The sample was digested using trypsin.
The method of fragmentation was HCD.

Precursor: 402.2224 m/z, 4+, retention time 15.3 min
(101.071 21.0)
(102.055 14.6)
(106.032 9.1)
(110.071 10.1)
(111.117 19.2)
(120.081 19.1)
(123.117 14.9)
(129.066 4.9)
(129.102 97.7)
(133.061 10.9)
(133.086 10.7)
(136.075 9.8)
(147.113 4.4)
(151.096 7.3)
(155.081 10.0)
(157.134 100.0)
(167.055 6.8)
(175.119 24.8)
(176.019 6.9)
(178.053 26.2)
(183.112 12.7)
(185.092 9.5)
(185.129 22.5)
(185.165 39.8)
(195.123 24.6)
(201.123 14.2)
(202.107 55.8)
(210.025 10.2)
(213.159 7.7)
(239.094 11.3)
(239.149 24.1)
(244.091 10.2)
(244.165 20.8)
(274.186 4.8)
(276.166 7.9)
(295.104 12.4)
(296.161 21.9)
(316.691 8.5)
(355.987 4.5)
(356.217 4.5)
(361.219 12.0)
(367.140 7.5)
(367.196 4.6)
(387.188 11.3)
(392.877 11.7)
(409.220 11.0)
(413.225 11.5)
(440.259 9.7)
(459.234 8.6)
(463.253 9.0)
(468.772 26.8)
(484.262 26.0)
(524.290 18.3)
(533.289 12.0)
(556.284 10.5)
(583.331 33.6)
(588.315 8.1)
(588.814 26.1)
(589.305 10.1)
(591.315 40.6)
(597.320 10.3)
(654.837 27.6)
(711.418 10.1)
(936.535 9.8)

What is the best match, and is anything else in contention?
AILDQEGPAKVAHTR (99%)

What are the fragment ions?
y_1+ 175.119, y_2+ 276.166, y_3+ 413.225, y_4+ 484.262, y_5+ 583.331, y_6+ 711.418, y_6++ 356.217, y_8++ 440.259, y_9+ 936.535, y_9++ 468.772, y_10++ 533.289, y_12++ 654.837, b_2+ 185.129, y_10-H2O++ 524.290, b_12-NH3++ 588.814, a_2+ 157.134, int(VAHT) 409.220, Imm-Q 101.071, Imm-E 102.055, Imm-H 110.071

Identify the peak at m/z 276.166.
m/z 276.166 is y_2+: the last 2 residues (TR), charge 1+.